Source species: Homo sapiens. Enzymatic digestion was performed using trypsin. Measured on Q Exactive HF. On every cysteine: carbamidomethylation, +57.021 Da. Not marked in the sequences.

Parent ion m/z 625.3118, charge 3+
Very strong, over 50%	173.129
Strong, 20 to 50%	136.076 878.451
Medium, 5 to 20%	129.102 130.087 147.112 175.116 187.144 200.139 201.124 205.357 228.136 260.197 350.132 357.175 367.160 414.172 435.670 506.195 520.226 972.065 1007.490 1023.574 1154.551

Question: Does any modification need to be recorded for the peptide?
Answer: Yes, namely acetylation on K6.

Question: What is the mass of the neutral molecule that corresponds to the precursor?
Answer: Take the m/z, subtract 1.00728, multiply what remains by 3, and you get 1872.914 Da.

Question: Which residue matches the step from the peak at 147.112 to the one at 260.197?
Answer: The distance between the peaks is 113.085, which fits the residue mass of leucine or isoleucine (L/I), 113.084.

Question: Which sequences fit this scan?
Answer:
* SIYGEK[+42.0106]FEDENFILK - 99%

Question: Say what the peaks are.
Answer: {"129.102": "y1-H2O", "130.087": "y1-NH3", "136.076": "imm Y", "147.112": "y1", "173.129": "a2", "187.144": "y3++", "201.124": "b2", "260.197": "y2", "350.132": "int(YGE)", "357.175": "int(GEK[+42.0106])", "878.451": "y7", "1007.490": "y8", "1154.551": "y9"}

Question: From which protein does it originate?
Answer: Peptidyl-prolyl cis-trans isomerase A (PPIA, P62937), residues 77 to 91.

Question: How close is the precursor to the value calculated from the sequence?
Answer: Calculation gives m/z 625.3121, hence an error of -0.5 ppm.

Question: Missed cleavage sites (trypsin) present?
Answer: No missed sites.